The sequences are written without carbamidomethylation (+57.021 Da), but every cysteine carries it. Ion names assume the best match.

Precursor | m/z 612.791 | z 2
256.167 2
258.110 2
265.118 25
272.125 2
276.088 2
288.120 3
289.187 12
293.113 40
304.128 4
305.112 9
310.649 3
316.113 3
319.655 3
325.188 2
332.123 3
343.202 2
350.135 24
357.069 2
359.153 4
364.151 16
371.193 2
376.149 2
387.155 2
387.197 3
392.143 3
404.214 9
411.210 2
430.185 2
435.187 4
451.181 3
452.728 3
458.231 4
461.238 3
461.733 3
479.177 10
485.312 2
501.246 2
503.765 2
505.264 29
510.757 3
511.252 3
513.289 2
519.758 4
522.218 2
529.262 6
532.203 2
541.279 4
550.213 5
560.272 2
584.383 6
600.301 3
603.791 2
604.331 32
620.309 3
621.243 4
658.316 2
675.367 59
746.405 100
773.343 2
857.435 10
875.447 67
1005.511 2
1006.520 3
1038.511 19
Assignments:
* 289.187 = y(3)
* 404.214 = y(4)
* 505.264 = y(5)
* 604.331 = y(6)
* 675.367 = y(7)
* 746.405 = y(8)
* 875.447 = y(9)
* 1038.511 = y(10)
* 519.758 = y(10)^2+
* 350.135 = b(3)
* 479.177 = b(4)
* 550.213 = b(5)
* 857.435 = y(9)-H2O
* 510.757 = y(10)-H2O^2+
* 332.123 = b(3)-H2O
* 532.203 = b(5)-H2O
* 451.181 = a(4)
* 522.218 = a(5)
* 603.791 = prec-H2O^2+
* 258.110 = internal DAA
* 265.118 = internal YE-CO
* 272.125 = internal EAA
* 288.120 = internal TDA
* 293.113 = internal YE
* 364.151 = internal AYE
* 371.193 = internal EAAV
* 435.187 = internal AYEA
Call: DAYEAAVTDAAK
Estimated confidence: very high
Runners-up: none found
Modifications: none
Chemical formula: C52H81N13O21
Theoretical neutral mass: 1223.5670 Da
From protein: D-alanine--D-alanine ligase (ddl, Q1D0T3)
Protein positions: 169-180
Taxon: Myxococcus xanthus
Order taken from the database: D1-A2, A10-K12

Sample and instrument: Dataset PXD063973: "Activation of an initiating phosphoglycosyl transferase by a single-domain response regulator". Taxon: Myxococcus xanthus DK 1622. The proteins were cleaved with trypsin. The peptide ions were fragmented by HCD; the mass spectrometer was Orbitrap Exploris 480.